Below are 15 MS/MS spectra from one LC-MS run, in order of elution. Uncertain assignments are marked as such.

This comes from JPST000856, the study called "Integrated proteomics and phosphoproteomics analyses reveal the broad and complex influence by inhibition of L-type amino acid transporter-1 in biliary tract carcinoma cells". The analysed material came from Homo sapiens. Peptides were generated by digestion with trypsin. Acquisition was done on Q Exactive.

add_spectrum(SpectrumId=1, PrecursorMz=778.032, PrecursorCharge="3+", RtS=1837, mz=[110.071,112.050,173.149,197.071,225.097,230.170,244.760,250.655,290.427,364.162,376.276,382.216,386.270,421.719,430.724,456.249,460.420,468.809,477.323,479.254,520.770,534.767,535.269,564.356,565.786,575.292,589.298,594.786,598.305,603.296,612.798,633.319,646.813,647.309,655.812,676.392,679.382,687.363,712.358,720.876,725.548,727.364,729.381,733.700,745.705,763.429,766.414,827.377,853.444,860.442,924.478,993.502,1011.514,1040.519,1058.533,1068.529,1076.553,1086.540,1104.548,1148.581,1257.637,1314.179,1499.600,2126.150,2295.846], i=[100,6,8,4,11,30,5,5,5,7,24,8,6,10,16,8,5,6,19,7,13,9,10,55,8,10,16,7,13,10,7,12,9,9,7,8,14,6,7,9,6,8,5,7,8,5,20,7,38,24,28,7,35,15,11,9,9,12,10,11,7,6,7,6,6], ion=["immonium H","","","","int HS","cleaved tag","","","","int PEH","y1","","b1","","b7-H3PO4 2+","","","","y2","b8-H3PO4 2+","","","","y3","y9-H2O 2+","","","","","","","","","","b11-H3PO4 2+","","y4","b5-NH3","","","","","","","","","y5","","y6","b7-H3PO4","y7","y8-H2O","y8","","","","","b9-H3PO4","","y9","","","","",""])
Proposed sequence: (tmt)-RGSSSSS(ph)PEHSASSDSTK(tmt) - 70%; (tmt)-RGSSSS(ph)SPEHSASSDSTK(tmt) - 15%

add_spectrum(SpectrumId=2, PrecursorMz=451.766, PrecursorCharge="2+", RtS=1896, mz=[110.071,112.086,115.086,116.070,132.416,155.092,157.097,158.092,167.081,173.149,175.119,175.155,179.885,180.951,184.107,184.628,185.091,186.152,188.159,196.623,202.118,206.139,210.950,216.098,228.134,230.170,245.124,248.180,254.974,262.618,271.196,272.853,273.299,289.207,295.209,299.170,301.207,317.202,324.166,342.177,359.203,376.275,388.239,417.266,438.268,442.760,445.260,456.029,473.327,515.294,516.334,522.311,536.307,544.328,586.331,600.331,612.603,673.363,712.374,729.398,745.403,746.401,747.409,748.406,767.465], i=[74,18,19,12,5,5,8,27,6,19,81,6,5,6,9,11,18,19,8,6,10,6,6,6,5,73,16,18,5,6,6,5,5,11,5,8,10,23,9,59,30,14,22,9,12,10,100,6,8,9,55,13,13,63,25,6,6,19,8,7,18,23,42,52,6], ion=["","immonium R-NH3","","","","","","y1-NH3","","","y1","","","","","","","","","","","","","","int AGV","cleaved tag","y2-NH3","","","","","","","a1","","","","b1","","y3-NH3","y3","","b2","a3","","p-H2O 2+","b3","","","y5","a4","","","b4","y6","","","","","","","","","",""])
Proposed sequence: (tmt)-SAGVPSR - 98%

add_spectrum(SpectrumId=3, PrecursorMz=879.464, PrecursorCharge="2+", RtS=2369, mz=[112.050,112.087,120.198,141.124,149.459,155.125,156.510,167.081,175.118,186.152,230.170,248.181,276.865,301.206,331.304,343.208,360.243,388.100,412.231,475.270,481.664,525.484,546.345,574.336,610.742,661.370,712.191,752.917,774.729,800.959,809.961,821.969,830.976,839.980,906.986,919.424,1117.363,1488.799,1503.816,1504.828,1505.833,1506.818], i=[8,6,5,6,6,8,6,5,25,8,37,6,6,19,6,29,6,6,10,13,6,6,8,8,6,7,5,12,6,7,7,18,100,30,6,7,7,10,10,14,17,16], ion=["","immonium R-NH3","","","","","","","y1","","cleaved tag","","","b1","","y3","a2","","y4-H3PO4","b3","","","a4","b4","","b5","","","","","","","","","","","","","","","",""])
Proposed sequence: (tmt)-ASSVSTK(tmt)ES(ph)PAR - 95%

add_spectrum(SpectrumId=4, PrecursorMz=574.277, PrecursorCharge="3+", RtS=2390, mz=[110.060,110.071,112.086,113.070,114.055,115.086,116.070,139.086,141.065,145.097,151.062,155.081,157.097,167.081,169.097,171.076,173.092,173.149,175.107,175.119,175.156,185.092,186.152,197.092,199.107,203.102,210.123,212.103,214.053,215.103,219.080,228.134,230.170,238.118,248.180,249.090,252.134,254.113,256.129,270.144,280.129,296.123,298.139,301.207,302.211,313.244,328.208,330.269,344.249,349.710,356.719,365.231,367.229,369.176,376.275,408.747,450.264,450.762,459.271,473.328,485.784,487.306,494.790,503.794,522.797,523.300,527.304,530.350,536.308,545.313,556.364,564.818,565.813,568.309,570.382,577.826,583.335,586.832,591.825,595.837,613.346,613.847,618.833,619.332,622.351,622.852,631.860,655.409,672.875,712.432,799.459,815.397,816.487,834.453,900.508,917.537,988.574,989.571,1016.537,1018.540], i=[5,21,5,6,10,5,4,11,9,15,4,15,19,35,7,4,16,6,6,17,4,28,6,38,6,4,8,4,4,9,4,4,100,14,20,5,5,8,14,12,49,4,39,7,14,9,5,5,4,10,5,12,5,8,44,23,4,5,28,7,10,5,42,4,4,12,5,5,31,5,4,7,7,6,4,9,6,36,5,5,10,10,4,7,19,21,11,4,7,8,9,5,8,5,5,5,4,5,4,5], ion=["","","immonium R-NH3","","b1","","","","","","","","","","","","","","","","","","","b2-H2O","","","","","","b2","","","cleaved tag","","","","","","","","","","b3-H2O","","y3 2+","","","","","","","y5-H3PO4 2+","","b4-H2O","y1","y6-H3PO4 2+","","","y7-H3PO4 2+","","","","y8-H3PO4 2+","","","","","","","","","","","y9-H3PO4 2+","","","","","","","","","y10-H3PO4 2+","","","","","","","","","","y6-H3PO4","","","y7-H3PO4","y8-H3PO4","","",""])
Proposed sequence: (ac)-ATTATM(ox)ATSGS(ph)ARK(tmt) - 90%; (ac)-ATTATM(ox)ATS(ph)GSARK(tmt) - 5%

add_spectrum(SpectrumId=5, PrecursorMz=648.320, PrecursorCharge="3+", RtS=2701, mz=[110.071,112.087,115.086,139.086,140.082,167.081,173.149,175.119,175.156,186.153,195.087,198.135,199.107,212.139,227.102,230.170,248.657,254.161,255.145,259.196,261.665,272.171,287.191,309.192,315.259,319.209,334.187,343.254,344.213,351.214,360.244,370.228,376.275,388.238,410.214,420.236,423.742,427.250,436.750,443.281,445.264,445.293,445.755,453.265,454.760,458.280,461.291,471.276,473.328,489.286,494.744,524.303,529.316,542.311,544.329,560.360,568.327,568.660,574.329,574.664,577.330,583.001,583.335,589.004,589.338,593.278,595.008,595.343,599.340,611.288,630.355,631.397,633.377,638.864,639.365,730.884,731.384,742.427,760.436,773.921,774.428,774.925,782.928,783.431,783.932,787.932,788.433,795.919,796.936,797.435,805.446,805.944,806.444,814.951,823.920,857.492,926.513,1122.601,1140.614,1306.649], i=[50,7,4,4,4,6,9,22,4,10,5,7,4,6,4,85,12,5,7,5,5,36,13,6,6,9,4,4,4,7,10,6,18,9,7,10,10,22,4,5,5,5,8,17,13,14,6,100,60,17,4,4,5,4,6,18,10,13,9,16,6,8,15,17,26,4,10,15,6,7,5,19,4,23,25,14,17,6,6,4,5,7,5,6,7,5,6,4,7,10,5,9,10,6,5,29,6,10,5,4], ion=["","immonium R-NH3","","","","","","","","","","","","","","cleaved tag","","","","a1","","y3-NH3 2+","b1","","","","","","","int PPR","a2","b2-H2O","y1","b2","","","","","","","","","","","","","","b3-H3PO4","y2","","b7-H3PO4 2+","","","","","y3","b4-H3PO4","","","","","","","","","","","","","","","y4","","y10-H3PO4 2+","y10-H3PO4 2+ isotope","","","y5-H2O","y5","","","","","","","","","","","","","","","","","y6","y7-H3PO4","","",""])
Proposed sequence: (tmt)-GTT(ph)PPRS(ph)PEASPK(tmt) - 98%

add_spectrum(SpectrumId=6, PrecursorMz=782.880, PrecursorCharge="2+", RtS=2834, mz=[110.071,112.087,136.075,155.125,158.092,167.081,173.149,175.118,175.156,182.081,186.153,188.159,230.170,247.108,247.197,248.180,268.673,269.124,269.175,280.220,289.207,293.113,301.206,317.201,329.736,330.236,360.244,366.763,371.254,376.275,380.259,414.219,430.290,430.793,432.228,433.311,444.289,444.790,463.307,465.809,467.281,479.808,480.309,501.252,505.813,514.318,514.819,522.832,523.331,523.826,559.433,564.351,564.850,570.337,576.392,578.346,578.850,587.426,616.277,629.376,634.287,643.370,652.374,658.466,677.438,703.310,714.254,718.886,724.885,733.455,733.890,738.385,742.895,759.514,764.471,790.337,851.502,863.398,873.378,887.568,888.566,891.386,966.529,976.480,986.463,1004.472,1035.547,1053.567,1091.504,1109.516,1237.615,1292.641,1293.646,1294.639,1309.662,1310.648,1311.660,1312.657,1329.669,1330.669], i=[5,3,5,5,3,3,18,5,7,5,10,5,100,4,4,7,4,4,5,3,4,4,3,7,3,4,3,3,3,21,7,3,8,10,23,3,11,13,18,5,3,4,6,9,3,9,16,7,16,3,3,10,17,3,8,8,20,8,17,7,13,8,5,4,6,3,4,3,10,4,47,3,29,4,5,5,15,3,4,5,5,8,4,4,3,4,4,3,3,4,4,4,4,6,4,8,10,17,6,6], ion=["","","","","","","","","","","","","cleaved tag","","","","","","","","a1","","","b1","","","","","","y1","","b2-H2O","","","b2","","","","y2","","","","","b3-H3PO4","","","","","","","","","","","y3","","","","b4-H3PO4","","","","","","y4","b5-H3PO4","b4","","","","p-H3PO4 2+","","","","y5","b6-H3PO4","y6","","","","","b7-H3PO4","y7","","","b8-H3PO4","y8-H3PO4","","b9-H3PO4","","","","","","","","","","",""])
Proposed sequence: (tmt)-SDS(ph)DSSTLSK(tmt) - 99%

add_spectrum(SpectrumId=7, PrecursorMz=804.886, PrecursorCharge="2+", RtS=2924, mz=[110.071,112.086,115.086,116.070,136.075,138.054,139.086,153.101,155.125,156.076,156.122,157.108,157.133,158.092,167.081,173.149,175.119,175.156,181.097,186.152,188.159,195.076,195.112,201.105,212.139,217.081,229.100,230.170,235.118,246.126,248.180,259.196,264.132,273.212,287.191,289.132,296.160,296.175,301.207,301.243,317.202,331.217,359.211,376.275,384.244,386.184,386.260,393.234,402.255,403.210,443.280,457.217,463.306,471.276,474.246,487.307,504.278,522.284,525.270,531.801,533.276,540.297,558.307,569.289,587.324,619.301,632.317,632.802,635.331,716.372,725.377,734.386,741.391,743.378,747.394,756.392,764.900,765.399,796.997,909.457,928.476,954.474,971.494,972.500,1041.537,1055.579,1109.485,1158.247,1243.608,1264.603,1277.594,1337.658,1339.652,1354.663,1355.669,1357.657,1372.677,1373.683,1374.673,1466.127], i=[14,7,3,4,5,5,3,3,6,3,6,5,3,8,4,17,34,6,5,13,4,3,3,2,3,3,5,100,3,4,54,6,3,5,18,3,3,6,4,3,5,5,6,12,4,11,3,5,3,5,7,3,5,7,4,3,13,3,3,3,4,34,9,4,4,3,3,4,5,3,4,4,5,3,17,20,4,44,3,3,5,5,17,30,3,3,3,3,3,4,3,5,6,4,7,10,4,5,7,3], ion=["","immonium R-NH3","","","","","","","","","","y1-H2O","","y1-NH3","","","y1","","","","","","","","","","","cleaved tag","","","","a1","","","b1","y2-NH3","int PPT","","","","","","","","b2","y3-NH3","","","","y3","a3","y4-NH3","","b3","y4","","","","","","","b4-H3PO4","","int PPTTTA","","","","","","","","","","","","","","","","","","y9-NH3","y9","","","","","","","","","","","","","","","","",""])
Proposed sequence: (tmt)-GPSS(ph)PPTTTAPMR - 98%

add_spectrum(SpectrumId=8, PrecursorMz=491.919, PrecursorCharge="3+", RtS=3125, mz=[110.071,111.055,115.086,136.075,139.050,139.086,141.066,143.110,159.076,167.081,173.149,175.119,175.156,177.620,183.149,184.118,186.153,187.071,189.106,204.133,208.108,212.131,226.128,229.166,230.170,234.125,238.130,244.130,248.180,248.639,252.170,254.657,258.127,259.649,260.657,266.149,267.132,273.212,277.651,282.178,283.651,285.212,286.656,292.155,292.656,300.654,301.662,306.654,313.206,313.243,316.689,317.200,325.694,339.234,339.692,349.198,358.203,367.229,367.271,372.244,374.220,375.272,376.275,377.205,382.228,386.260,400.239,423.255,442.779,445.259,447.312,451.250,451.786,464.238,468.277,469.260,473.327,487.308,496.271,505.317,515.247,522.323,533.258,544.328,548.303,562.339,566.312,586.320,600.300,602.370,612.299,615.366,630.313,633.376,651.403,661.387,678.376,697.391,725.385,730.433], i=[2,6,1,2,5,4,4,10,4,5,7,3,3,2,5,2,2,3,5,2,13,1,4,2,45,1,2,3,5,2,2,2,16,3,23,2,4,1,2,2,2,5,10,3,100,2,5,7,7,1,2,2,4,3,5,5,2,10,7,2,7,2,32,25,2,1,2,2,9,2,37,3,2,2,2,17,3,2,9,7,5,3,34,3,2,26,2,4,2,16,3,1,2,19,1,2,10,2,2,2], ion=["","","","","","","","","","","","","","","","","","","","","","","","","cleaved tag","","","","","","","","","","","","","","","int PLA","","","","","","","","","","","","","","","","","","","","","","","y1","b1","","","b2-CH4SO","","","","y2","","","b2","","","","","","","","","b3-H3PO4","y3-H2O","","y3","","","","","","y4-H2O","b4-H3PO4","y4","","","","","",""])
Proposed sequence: (tmt)-M(ox)SS(ph)PLADAK(tmt) - 98%

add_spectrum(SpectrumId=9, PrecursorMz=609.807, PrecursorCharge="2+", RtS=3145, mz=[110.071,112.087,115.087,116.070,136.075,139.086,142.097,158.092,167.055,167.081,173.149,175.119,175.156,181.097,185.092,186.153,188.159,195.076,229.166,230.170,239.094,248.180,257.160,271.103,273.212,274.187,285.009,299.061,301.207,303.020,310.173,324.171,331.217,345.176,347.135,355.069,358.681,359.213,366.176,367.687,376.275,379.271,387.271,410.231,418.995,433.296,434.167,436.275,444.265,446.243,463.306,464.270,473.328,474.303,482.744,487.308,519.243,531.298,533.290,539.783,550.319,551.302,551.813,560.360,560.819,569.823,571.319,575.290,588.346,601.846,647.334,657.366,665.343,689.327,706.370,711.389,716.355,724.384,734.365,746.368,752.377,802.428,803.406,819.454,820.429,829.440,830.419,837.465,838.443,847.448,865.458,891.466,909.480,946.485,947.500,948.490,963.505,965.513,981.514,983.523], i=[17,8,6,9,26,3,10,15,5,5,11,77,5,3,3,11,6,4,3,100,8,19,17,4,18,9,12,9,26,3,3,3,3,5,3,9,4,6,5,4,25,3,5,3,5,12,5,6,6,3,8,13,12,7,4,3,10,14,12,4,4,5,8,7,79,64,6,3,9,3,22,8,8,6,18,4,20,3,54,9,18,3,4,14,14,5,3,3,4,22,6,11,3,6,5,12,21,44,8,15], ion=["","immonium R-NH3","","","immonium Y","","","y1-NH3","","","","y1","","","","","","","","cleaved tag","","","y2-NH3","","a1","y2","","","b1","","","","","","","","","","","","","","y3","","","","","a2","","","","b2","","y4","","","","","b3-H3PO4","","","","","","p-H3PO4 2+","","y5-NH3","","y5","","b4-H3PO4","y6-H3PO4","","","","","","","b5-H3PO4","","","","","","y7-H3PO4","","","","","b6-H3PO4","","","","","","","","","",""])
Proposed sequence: (tmt)-AYS(ph)NSIVR - 98%

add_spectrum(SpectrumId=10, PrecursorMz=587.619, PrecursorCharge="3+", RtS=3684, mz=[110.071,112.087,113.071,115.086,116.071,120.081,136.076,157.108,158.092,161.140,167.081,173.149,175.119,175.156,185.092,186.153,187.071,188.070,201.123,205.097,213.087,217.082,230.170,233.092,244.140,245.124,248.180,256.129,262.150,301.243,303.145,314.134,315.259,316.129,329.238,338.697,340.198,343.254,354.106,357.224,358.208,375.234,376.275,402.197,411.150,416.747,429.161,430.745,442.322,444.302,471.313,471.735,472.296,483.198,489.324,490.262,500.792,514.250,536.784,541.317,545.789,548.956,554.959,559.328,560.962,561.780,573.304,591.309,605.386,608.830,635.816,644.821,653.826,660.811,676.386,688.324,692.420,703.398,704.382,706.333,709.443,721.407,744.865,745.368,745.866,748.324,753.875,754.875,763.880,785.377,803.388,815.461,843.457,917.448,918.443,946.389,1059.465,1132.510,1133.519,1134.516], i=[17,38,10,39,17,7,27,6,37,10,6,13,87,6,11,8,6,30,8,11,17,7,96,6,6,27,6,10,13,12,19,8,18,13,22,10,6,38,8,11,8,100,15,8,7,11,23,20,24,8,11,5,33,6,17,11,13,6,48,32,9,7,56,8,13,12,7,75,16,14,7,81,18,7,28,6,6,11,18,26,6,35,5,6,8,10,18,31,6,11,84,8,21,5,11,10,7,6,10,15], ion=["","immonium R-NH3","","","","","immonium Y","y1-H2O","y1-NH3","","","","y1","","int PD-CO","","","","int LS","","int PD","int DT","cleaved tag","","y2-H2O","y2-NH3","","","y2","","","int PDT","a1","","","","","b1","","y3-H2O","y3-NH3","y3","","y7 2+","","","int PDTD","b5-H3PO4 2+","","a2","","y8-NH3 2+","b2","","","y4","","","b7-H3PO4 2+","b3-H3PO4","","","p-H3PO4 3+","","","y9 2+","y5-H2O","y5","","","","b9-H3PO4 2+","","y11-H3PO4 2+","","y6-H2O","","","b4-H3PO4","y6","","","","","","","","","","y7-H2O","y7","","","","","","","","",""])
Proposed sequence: (tmt)-LES(ph)YRPDTDLSR - 99%

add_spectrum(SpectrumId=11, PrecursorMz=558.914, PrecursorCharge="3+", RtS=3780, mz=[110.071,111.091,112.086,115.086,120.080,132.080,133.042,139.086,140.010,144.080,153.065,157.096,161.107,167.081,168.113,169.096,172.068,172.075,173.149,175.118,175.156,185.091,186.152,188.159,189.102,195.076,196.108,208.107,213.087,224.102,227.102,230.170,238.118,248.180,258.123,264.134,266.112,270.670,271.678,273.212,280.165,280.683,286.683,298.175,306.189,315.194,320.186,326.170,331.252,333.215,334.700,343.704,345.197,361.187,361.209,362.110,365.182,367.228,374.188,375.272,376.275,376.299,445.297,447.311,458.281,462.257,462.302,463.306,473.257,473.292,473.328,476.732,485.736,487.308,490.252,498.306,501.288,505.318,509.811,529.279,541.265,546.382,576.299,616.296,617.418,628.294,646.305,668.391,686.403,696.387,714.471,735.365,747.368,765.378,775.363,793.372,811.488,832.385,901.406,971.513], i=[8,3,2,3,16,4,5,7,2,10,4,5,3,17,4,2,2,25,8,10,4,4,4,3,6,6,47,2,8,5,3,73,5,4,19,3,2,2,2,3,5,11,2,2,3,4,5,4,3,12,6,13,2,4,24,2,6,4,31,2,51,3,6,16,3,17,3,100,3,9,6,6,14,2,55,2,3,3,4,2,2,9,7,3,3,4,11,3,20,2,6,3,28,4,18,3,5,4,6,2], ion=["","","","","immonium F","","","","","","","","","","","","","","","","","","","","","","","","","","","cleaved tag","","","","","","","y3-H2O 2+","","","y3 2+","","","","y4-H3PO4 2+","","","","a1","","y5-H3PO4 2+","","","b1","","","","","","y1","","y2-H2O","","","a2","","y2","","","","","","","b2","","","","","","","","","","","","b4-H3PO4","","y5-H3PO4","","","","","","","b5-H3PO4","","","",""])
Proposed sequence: (tmt)-MESS(ph)FGS(ph)PSK(tmt) - 60%; (tmt)-MES(ph)SFGS(ph)PSK(tmt) - 30%

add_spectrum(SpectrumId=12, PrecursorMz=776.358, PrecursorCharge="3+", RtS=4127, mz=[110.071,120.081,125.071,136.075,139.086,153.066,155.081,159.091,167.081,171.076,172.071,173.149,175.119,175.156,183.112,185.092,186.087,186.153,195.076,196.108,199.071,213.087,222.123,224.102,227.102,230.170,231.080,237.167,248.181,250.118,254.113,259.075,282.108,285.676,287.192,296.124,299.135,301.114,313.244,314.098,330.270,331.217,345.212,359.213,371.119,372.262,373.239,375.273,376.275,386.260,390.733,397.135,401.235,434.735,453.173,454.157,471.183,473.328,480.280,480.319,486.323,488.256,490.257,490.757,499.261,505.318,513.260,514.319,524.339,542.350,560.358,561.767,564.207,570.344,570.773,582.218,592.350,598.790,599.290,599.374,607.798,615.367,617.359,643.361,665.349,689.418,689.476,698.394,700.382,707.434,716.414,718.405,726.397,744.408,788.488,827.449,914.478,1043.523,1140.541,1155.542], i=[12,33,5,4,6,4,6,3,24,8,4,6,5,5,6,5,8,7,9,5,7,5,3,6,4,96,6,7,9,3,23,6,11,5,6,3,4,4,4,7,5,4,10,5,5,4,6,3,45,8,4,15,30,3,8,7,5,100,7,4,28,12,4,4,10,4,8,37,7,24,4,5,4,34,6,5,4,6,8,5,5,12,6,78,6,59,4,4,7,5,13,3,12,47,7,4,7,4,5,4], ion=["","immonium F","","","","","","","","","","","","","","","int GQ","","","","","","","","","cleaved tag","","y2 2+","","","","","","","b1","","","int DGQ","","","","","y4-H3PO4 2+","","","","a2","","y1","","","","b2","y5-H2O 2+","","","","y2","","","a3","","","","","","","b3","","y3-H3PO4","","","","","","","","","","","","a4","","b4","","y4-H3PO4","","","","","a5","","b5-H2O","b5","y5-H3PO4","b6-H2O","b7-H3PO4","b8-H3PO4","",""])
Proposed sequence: (tmt)-GNIETTS(ph)EDGQVFS(ph)PK(tmt) - 70%; (tmt)-GNIETT(ph)SEDGQVFS(ph)PK(tmt) - 25%

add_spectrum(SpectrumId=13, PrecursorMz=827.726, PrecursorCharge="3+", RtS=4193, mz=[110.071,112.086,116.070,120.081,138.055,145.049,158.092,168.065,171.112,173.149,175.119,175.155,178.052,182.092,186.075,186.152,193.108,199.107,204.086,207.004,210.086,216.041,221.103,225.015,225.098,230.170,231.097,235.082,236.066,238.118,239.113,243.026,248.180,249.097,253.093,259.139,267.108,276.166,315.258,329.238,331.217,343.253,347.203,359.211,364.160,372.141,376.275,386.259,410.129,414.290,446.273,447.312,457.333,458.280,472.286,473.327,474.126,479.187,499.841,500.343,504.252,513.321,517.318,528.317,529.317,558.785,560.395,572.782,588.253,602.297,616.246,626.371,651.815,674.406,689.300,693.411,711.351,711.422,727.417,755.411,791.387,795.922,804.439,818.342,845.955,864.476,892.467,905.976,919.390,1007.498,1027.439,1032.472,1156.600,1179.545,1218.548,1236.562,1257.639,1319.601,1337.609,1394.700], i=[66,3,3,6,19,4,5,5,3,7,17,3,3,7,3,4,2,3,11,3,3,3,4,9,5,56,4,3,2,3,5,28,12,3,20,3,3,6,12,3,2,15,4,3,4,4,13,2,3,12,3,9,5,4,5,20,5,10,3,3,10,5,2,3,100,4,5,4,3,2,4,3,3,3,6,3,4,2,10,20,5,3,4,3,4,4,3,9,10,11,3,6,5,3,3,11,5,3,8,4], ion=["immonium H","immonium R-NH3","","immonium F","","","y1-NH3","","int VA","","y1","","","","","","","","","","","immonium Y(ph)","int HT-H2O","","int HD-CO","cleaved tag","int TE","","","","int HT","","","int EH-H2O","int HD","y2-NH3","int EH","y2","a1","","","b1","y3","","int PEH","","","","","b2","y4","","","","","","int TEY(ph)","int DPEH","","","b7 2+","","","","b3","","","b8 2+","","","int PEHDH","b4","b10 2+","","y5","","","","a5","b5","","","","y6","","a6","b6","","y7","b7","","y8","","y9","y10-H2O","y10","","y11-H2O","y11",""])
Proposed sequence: (tmt)-IADPEHDHTGFLTEY(ph)VATR - 99%

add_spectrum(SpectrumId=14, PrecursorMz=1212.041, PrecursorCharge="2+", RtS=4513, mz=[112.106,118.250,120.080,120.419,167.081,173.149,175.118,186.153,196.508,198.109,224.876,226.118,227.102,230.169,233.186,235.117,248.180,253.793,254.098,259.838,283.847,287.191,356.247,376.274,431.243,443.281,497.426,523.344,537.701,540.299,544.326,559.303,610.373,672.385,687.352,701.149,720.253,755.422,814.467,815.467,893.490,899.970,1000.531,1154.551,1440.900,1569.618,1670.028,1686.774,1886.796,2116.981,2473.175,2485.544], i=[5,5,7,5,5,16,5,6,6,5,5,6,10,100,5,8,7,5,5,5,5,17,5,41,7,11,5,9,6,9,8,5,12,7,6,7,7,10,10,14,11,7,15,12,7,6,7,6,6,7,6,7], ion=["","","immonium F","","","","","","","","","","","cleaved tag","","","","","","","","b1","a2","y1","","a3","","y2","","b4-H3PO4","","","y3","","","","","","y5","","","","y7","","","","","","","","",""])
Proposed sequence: (tmt)-GPSS(ph)EGPEEEDGEGFSFK(tmt) - 60%; (tmt)-GPS(ph)SEGPEEEDGEGFSFK(tmt) - 30%

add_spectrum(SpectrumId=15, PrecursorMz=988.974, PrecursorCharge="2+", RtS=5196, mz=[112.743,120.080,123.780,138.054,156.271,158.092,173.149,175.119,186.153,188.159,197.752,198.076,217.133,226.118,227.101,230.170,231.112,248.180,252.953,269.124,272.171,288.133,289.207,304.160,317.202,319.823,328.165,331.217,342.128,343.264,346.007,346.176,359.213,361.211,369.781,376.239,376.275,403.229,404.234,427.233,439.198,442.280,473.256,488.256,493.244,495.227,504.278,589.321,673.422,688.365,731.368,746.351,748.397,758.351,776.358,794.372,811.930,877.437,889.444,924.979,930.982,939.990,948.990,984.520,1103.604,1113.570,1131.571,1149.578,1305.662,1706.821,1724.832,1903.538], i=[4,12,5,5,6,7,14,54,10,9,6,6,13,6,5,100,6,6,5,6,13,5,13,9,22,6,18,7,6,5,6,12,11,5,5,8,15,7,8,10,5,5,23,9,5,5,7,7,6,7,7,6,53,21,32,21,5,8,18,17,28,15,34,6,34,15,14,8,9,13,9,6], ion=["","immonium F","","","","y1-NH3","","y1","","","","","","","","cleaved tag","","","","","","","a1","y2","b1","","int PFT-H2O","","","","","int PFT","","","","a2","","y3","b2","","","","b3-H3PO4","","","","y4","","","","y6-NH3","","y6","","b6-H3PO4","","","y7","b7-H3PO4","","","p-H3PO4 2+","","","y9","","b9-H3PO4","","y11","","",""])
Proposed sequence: (tmt)-SSS(ph)TSDILEPFTVER - 75%; (tmt)-SSST(ph)SDILEPFTVER - 20%